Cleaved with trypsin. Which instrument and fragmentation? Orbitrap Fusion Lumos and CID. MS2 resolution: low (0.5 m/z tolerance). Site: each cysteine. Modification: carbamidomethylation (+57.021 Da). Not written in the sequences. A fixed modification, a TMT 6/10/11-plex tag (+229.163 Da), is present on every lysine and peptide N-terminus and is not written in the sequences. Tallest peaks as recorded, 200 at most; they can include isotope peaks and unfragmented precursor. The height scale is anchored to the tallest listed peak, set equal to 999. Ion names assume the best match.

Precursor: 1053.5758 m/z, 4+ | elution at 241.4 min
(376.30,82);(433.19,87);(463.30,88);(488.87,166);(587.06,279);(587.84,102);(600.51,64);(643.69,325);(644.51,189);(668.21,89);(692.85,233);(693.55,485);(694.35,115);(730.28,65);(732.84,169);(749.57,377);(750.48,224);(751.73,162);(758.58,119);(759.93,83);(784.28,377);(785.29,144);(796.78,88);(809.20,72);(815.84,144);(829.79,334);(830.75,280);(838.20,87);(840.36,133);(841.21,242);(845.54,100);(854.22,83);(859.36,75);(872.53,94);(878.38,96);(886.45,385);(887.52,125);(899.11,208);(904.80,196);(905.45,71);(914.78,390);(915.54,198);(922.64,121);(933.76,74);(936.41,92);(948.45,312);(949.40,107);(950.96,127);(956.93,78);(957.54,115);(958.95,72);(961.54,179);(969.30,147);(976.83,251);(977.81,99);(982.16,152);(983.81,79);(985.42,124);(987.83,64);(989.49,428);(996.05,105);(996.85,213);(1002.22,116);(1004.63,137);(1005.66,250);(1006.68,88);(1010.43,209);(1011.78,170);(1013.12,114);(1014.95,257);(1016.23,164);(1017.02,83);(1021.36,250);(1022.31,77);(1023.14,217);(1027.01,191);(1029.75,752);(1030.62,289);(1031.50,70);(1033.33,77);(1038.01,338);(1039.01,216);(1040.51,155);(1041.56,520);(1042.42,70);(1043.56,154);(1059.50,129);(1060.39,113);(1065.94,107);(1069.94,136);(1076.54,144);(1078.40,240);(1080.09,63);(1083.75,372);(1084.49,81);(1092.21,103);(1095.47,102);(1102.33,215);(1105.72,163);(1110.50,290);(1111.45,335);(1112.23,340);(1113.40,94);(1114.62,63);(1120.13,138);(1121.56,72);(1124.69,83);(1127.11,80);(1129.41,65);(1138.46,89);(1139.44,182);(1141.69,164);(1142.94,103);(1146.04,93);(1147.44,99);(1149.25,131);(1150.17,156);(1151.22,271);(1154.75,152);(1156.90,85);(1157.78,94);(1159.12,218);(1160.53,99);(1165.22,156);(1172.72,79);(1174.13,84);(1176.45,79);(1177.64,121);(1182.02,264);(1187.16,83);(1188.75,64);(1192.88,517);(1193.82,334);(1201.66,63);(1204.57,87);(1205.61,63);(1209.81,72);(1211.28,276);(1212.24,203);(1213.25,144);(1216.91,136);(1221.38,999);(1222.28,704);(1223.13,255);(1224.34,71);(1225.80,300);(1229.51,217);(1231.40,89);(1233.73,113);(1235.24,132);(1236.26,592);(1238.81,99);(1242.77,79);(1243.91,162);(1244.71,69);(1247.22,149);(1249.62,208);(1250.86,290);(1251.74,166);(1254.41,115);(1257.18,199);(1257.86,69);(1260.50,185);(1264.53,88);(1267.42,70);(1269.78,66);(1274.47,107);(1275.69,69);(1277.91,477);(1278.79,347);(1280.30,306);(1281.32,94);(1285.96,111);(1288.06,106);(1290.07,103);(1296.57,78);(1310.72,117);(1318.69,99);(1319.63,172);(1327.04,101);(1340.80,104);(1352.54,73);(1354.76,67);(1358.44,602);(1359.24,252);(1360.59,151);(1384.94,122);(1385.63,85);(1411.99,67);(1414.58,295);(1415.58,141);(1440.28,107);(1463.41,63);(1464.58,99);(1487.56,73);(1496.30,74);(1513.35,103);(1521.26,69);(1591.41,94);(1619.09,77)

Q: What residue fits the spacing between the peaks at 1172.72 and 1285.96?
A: The difference is 113.24, which corresponds to leucine or isoleucine (L/I), residue mass 113.08.

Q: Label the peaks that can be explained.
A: 376.30 y1; 433.19 y2; 643.69 b7(2+); 749.57 b9(2+); 829.79 b10(2+); 886.45 b11(2+); 914.78 b12(2+); 948.45 y14(2+); 1029.75 y15(2+); 1111.45 y16(2+); 1154.75 b6-H2O or y27(3+); 1172.72 b6; 1192.88 y17(2+); 1221.38 y18(2+); 1257.86 a7; 1277.91 y19(2+); 1285.96 b7; 1384.94 b8

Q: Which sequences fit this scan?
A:
  KYLLPVLVLCLGYYYSTNEEFRPEMLQGK (prob. 0.99)

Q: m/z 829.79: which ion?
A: m/z 829.79, ion b10(2+), the first 10 residues (KYLLPVLVLC), charge 2+.

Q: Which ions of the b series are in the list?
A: b6, b7, b8, b9, b10, b11 and b12.

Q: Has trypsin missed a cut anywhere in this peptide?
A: The peptide has 1, after K1.

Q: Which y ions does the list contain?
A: y1, y2, y14, y15, y16, y17, y18 and y19.